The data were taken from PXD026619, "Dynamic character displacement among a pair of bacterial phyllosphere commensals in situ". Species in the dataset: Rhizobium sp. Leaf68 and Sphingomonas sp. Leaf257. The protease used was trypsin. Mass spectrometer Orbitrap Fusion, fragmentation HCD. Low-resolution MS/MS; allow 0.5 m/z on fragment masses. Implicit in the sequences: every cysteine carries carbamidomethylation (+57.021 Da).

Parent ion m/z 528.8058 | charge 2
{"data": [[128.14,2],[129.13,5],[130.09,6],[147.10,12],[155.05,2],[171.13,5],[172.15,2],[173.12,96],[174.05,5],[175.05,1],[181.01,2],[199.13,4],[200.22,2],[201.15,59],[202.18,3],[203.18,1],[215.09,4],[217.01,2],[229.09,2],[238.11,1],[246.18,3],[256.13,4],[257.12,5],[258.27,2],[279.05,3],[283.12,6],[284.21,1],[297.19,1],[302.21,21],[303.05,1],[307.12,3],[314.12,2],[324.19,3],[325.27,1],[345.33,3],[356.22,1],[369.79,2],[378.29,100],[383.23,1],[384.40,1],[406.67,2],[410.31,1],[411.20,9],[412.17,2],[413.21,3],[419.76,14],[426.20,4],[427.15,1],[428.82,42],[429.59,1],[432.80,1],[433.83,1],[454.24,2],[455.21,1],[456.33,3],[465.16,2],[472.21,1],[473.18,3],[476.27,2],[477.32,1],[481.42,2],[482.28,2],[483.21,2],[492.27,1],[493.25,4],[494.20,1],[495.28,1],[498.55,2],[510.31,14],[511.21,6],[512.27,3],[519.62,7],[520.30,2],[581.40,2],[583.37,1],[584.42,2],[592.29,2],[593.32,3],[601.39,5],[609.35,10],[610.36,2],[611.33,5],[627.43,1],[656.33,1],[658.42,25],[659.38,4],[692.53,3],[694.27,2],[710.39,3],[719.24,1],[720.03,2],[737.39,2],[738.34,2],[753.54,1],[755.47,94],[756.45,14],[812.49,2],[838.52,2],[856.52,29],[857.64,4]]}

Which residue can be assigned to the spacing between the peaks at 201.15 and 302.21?
Spacing 101.06 -> threonine (T), residue mass 101.05.

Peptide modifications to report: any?
None to report.

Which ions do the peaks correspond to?
147.10 (y1), 246.18 (y2), 345.33 (y3), 601.39 (y5), 658.42 (y6), 755.47 (y7), 378.29 (y7(2+)), 856.52 (y8), 428.82 (y8(2+)), 201.15 (b2), 302.21 (b3), 129.13 (y1-H2O), 130.09 (y1-NH3), 419.76 (y8-H2O(2+)), 173.12 (a2), 659.38 (y6 isotope), 756.45 (y7 isotope), 857.64 (y8 isotope)

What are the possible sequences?
SITPGQQVVK
Confidence: almost certain, 99%

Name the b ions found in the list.
b2 and b3.

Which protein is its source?
Signal recognition particle protein (ffh, A0ABU5LNY2, Sphingomonas sanguinis), residues 67 to 76.

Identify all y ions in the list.
y1, y2, y3, y5, y6, y7 and y8.